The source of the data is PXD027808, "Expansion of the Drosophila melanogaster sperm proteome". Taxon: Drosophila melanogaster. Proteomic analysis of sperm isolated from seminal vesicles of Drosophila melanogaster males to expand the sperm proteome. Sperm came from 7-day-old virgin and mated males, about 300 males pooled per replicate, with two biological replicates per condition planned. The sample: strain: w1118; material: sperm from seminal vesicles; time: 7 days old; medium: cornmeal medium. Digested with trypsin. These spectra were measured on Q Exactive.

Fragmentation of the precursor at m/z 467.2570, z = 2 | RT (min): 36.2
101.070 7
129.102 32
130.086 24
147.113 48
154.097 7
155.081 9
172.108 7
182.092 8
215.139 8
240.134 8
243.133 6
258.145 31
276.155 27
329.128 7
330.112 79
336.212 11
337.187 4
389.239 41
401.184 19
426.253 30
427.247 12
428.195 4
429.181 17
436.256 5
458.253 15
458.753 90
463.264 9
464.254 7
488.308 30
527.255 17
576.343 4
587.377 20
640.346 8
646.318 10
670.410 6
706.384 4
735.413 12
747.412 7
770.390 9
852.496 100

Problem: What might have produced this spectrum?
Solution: QAM(ox)VVLEK
Probability correct: 99%

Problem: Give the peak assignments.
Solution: 147.113 y1; 276.155 y2; 389.239 y3; 488.308 y4; 587.377 y5; 129.102 y1-H2O; 130.086 y1-NH3; 258.145 y2-H2O; 670.410 y6-CH4SO; 182.092 b2-H2O; 329.128 b3-H2O; 330.112 b3-NH3; 428.195 b4-H2O; 429.181 b4-NH3; 640.346 b6-H2O; 101.070 a1; 172.108 a2; 458.253 precursor-H2O(2+); 215.139 int(LE-CO); 243.133 int(LE)

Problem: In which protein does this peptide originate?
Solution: Male fertility factor kl3 (kl-3, A8Y5B7), residues 1227 to 1234.

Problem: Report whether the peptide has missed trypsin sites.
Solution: The peptide contains none.

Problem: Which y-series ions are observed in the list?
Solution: y1, y2, y3, y4 and y5.

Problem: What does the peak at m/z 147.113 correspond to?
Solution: The ion observed at m/z 147.113 is y1. It represents the last residue (K), charge 1+.